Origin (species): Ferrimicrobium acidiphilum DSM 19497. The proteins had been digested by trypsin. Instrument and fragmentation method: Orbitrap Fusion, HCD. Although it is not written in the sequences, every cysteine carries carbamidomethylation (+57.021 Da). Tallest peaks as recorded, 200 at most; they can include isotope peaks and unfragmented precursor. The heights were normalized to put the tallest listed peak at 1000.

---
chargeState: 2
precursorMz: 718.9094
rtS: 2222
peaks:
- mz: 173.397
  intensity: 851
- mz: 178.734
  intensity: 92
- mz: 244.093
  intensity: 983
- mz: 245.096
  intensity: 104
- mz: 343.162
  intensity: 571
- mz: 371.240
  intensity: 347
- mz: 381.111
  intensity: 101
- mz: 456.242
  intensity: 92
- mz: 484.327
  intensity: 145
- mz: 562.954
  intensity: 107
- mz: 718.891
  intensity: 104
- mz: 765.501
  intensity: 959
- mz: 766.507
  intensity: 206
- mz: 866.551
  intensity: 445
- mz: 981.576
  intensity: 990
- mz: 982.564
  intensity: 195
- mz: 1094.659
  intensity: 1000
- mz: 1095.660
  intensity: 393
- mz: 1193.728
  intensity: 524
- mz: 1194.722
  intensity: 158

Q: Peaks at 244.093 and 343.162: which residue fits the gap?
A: The gap equals 99.069 and corresponds to valine (V), which has a residue mass of 99.068.

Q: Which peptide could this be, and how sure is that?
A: DQVLDTPALLPVR [very strong]

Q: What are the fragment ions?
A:
y10+	1094.66
y9+	981.58
b2+	244.09
y7+	765.50
b3+	343.16
y11+	1193.73
y8+	866.55
y10+ isotope	1095.66
y3+	371.24
y7+ isotope	766.51
y11+ isotope	1194.72
y4+	484.33
b2+ isotope	245.10
b4+	456.24

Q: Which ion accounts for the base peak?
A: Identity of m/z 1094.659: y10+ - the last 10 residues (LDTPALLPVR), charge 1+.

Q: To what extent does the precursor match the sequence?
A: Theoretical m/z 718.9090; mass error +0.5 ppm.